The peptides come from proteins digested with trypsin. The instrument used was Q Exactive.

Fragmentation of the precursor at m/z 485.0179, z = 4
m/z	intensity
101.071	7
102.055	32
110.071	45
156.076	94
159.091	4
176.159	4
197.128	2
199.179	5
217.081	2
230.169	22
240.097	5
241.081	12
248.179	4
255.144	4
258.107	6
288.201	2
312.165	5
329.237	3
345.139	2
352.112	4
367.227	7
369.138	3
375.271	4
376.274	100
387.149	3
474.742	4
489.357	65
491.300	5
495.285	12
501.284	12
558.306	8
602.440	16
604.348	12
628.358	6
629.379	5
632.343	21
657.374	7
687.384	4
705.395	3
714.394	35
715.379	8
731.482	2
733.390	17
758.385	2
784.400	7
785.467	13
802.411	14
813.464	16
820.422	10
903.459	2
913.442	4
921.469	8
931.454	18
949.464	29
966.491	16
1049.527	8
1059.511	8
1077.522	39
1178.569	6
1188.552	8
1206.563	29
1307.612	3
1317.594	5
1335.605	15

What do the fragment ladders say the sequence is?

Precursor m/z = 485.0179, charge = 4+, neutral mass = 1936.042 Da.

y ladder, read from the C-terminal end, beginning with water plus a proton (19.018):
y1 376.274: +357.256 = K(+229.16)
y2 489.357: +113.083 = L/I
y3 602.440: +113.083 = L/I
y4 731.482: +129.042 = E
Going from the last y ion to the whole peptide (MH+): 1205.57 = residues not identified by this step

b series, reading in from the N-terminus, initial value a proton (1.007):
b1 367.227: +366.220 = H with the terminal +229.16
b2 495.285: +128.058 = Q
b3 632.343: +137.058 = H
b4 733.390: +101.047 = T
b5 820.422: +87.032 = S
b6 949.464: +129.042 = E
b7 1077.522: +128.058 = Q
b8 1206.563: +129.041 = E
b9 1335.605: +129.042 = E
Difference between MH+ less water and the last b ion: 583.43 = residues not identified by this step

The match is the peptide (+229.16)-HQHTSEQEELIK(+229.16). Its calculated mass is 1936.042 Da. The mass differences alone cannot distinguish L from I.

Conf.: near certain
Peak labels: 376.27: y1 +K(+229.16), 489.36: y2 +I, 602.44: y3 +L, 731.48: y4 +E, 367.23: b1 +(+229.16)-H, 495.29: b2 +Q, 632.34: b3 +H, 733.39: b4 +T, 820.42: b5 +S, 949.46: b6 +E, 1077.52: b7 +Q, 1206.56: b8 +E, 1335.61: b9 +E, 715.38: b4-18, 802.41: b5-18, 931.45: b6-18, 1059.51: b7-18, 1188.55: b8-18, 1317.59: b9-18, 604.35: a3, 705.40: a4, 921.47: a6, 1049.53: a7, 1178.57: a8, 1307.61: a9, 217.08: internal SE, 240.10: internal EQ-18, 258.11: internal EQ, 345.14: internal SEQ, 369.14: internal EQE-18, 387.15: internal EQE, 101.07: imm Q, 102.06: imm E, 110.07: imm H, 230.17: intact tag